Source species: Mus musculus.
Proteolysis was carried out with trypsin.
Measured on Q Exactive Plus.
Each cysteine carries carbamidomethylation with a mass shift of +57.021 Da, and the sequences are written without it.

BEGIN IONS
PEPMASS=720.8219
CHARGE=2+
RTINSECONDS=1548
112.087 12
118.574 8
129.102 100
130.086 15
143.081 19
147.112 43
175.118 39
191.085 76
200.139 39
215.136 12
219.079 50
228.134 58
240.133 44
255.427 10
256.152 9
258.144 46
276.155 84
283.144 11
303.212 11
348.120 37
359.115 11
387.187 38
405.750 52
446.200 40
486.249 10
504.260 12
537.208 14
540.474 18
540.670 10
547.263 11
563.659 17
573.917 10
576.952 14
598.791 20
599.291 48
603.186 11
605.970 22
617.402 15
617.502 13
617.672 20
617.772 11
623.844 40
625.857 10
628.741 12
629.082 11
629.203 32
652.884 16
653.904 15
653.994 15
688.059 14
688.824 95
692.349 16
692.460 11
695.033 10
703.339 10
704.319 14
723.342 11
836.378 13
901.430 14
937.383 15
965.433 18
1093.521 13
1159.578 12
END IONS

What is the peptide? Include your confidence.
SMEKENM[+15.9949]AVEEK (confidence 99%)

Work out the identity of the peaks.
129.102 y1-H2O
130.086 y1-NH3
147.112 y1
191.085 a2
219.079 b2
258.144 y2-H2O
276.155 y2
348.120 b3
387.187 y3-H2O
486.249 y4-H2O
504.260 y4
547.263 y9^2+
688.824 precursor-CH4SO^2+
704.319 y6-H2O
836.378 y7
901.430 y8-CH4SO
937.383 b8
965.433 y8
1093.521 y9

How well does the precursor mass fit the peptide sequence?
The m/z calculates to 720.8209, so the error is +1.4 ppm.

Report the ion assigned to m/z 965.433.
Ion: y8. m/z: 965.433. Corresponds to the last 8 residues (ENMAVEEK), charge 1+.